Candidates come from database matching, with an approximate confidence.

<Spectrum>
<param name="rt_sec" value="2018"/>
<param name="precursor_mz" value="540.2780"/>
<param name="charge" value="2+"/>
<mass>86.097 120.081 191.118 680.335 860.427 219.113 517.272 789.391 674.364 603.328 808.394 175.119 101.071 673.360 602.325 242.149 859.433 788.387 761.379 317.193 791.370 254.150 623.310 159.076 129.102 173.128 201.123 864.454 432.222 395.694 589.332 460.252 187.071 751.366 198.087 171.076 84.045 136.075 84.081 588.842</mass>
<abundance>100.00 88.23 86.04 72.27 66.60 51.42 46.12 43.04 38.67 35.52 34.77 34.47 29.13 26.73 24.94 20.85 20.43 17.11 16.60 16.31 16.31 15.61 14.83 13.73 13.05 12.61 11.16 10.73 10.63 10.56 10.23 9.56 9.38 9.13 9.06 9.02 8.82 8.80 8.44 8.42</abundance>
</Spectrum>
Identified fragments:
84.045: Q-17 immonium
86.097: L/I immonium
101.071: Q immonium
136.075: Y immonium
159.076: b2
175.119: y1
254.150: b3-18
395.694: y6-18(2+)
460.252: y3
517.272: y4
680.335: y5
791.370: y6-17
808.394: y6
Leading candidate: ASLQYGLD[Carbamidomethyl]R
Estimated confidence: 0.70

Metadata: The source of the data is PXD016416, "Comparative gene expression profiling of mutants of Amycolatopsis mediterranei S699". The sample was prepared from Amycolatopsis mediterranei S699. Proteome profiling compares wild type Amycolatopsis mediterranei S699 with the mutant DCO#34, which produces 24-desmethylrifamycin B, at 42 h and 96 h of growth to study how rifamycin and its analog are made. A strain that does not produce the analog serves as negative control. Experimental condition: material: cells. Proteins were cut into peptides with trypsin. Acquired on Q Exactive.